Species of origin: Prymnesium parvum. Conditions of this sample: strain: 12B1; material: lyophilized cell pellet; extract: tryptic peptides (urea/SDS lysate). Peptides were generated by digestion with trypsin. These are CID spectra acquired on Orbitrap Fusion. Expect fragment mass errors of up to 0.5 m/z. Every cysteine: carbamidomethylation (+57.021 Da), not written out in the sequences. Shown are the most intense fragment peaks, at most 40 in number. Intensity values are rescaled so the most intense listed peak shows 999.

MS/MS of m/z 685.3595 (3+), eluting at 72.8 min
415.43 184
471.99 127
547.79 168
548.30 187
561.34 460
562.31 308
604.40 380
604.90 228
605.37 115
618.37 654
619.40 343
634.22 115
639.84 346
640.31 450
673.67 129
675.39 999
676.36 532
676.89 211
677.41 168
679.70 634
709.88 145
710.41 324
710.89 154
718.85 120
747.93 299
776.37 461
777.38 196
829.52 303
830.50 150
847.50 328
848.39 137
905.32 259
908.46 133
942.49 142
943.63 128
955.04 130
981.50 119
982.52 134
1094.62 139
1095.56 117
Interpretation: VMTHPSTNILLATGGPAM[Oxidation]VK 0.90
Mods: oxidation on M18
Molecular formula: C89H152N24O27S2
Calculated monoisotopic mass: 2053.0700 Da
Explained intensity: 64%
Cleavages seen: 8 of 19
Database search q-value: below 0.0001
Measured neutral mass: 2053.057 Da
Peak annotations:
y5: 561.34
y6 +G: 618.37
y7 +G: 675.39
y8 +T: 776.37
y9 +A: 847.50
b9: 981.50
b10 +L: 1094.62
b10²⁺: 547.79
b11²⁺ +L: 604.40
b12²⁺ +A: 640.31
b14²⁺ +TG: 718.85
b18²⁺: 905.32
y10-H2O²⁺: 471.99
b14-H2O²⁺: 709.88
prec-H2O³⁺: 679.70
y6 13C: 619.40
y7 13C: 676.36
y8 13C: 777.38
y9 13C: 848.39
b10 13C: 1095.56